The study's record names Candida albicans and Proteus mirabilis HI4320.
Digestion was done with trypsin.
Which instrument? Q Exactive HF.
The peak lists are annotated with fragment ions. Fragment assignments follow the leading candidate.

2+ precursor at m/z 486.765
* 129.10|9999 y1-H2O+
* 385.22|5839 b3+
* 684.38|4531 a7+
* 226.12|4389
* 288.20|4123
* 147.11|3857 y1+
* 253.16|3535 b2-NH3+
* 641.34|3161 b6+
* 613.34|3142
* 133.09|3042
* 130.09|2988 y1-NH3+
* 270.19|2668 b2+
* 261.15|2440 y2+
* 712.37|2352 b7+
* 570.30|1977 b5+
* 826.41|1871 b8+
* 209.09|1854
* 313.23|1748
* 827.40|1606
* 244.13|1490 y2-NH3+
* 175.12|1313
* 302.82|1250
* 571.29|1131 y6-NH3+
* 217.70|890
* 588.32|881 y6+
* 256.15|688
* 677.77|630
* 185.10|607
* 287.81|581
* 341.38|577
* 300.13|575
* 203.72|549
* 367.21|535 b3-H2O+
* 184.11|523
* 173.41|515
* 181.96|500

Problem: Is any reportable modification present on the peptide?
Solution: Reportable modification: yes; deamidation on N3.

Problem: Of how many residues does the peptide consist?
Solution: 9 residues in total.

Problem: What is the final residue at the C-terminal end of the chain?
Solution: Lysine [K].

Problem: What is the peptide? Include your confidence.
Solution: IRN(+0.98)GQAANK - 0.98

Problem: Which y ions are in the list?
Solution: y1, y2 and y6.

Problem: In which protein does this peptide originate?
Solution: Small ribosomal subunit protein uS8 (rpsH, B4F1J8, Proteus mirabilis), residues 14 to 22.